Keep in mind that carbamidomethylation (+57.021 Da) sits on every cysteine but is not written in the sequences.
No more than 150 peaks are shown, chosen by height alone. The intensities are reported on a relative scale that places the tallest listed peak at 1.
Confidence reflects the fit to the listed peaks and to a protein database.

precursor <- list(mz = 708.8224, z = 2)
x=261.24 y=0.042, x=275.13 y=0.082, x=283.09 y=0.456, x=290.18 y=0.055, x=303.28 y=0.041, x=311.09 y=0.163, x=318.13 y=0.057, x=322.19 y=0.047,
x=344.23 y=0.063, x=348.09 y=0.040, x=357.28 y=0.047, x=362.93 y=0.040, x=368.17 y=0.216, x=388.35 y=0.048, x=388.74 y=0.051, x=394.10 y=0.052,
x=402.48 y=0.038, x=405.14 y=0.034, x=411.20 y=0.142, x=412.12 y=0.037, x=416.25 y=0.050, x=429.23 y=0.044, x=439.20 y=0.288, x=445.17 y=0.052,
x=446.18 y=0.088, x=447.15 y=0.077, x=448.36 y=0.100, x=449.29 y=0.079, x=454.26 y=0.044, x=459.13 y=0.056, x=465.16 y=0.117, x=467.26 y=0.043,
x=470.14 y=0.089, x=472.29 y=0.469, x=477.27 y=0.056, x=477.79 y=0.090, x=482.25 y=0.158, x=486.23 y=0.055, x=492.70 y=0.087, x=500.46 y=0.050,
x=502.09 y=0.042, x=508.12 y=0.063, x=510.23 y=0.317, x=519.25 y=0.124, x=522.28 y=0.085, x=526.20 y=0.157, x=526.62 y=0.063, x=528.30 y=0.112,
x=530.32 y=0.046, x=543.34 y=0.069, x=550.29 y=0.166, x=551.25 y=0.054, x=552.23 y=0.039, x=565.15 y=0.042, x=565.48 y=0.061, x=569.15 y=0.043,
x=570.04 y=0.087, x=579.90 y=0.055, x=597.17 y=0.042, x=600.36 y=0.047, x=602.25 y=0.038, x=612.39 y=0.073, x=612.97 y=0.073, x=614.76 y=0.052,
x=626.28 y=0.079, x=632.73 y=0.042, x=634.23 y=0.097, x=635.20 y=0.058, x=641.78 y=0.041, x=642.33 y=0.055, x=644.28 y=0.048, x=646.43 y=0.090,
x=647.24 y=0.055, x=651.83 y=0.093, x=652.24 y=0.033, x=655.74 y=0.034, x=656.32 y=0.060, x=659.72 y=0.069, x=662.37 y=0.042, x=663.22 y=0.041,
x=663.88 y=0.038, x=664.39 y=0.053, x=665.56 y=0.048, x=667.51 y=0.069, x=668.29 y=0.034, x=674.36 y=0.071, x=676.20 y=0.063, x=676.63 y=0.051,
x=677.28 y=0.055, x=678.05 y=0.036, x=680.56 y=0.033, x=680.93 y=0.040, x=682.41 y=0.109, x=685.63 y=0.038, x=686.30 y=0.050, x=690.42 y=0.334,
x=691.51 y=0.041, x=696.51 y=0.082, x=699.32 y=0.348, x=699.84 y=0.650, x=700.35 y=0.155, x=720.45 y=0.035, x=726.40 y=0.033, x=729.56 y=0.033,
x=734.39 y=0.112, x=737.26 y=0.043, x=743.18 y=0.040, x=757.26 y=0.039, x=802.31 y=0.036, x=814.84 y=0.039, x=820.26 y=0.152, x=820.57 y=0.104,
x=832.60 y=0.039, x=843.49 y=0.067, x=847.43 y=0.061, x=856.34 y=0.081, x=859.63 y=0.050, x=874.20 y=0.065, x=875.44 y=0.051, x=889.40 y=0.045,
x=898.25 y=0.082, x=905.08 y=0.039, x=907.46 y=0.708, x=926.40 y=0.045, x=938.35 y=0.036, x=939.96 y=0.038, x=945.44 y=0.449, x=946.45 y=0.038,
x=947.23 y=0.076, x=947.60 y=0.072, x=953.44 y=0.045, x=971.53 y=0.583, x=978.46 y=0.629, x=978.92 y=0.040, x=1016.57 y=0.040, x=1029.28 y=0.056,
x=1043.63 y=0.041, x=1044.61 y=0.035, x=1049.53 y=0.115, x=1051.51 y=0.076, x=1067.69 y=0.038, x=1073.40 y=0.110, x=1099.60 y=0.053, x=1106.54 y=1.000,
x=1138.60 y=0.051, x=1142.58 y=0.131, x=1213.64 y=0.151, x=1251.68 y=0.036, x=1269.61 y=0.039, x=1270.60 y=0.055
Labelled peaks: 275.13 -> y3 +AGK | 388.35 -> y4 +L | 519.25 -> y5 +M | 634.23 -> y6 +D | 820.26 -> y8 +DA | 907.46 -> y9 +S | 978.46 -> y10 +A | 1049.53 -> y11 +A | 1106.54 -> y12 +G | 1269.61 -> y13 +Y | 311.09 -> b2 +FY | 368.17 -> b3 +G | 439.20 -> b4 +A | 510.23 -> b5 +A | 898.25 -> b9 | 1142.58 -> b11 +ML | 1213.64 -> b12 +A | 1270.60 -> b13 +G | 889.40 -> y9-H2O | 283.09 -> a2 | 411.20 -> a4 | 482.25 -> a5 | 699.84 -> precursor-H2O²⁺
Potential peptides: {"FYGAASDADMLAGK": "near certain, 99%"}
PTMs: none | Formula: C62H93N15O21S | Calculated mass: 1415.6391 Da | Precursor error: -6.3 ppm | Cleavages seen: 12 of 13 | Protein: Glycosyl hydrolase family 32 N-terminal domain-containing protein (AB1Y20_003231, A0AB34JBF9) | Position in protein: 237-250 | Neutral mass: 1415.630 Da | Stretches of unproven order: D7-A8

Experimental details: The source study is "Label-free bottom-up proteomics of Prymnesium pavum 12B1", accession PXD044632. The analysed material came from Prymnesium parvum. The sample: strain: 12B1; material: lyophilized cell pellet; extract: tryptic peptides (urea/SDS lysate). Digestion was done with trypsin. Acquisition details: instrument Orbitrap Fusion, fragmentation CID. Fragment m/z values are accurate only to about 0.5.